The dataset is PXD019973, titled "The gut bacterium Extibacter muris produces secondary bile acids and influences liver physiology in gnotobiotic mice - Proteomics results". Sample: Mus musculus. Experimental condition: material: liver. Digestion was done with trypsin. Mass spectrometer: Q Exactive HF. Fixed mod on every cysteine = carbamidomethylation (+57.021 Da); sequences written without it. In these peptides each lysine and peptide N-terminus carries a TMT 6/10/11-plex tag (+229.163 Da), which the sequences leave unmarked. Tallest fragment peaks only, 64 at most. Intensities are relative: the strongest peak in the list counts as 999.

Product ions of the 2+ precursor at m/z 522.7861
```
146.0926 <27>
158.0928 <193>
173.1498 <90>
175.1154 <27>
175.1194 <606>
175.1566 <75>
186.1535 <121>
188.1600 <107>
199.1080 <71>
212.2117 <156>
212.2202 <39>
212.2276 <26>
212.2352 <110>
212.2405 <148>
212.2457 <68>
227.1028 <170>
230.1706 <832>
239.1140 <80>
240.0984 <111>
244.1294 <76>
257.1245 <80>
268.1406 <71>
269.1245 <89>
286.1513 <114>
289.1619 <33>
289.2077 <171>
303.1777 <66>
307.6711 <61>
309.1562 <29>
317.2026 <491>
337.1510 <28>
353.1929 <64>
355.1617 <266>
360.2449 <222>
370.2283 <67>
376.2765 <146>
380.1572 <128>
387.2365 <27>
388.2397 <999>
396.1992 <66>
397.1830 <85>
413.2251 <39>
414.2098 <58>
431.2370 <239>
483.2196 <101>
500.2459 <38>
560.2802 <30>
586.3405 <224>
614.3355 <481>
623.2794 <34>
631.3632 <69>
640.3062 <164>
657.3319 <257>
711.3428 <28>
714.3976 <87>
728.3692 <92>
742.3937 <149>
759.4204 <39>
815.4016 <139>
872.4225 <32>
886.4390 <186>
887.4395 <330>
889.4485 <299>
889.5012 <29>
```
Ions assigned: y1+ +R 175.1194; y2+ +Q 303.1777; y3+ +Q 431.2370; y4+ +E 560.2802; y5+ +P 657.3319; y6+ +A 728.3692; b1+ +S 317.2026; b2+ +A 388.2397; b4+ +PE 614.3355; b5+ +Q 742.3937; y1-NH3+ 158.0928; y2-NH3+ 286.1513; y3-H2O+ 413.2251; y3-NH3+ 414.2098; y5-NH3+ 640.3062; y6-NH3+ 711.3428; b2-H2O+ 370.2283; a1+ 289.2077; a2+ 360.2449; a4+ 586.3405; a5+ 714.3976; internal PE-CO 199.1080; internal PE 227.1028; internal QQ 257.1245; internal PEQ-H2O 337.1510; internal PEQ 355.1617; internal PEQQ 483.2196; tag ion 230.1706
Proposed peptide: SAPEQQR
Confidence: 0.99
Elemental formula: C40[13C]4H74N13[15N]O15
Calculated mass: 1043.5563 Da
Bond coverage: 6 of 6
Observed mass: 1043.558 Da
Termini: one end was not made by the enzyme
Stretches of unproven order: none